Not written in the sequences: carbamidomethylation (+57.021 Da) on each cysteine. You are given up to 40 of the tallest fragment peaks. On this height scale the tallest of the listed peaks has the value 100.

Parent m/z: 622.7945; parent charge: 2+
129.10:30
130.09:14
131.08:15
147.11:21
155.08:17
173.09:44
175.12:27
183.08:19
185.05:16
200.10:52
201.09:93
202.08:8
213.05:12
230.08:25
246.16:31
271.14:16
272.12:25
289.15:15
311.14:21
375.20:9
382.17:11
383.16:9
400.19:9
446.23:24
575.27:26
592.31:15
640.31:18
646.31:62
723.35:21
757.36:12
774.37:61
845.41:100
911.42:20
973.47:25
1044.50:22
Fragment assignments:
175.12 → y1
246.16 → y2
375.20 → y3
446.23 → y4
575.27 → y5
646.31 → y6
774.37 → y7
845.41 → y8
973.47 → y9
1044.50 → y10
201.09 → b2
272.12 → b3
400.19 → b4
757.36 → y7-NH3
183.08 → b2-H2O
382.17 → b4-H2O
383.16 → b4-NH3
173.09 → a2
200.10 → int AQ
271.14 → int AQA
Sequences that fit:
1. AEAQAQAEAEAR (0.99)
Modifications: none; Calculated mass: 1243.5793 Da; Bonds covered: 10 of 11; Measured neutral mass: 1243.574 Da; Residues whose order the peaks leave open: A1-E2

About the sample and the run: The origin of the sample is Rattus norvegicus. Digestion of the proteins employed trypsin. The instrument in this experiment was Q Exactive.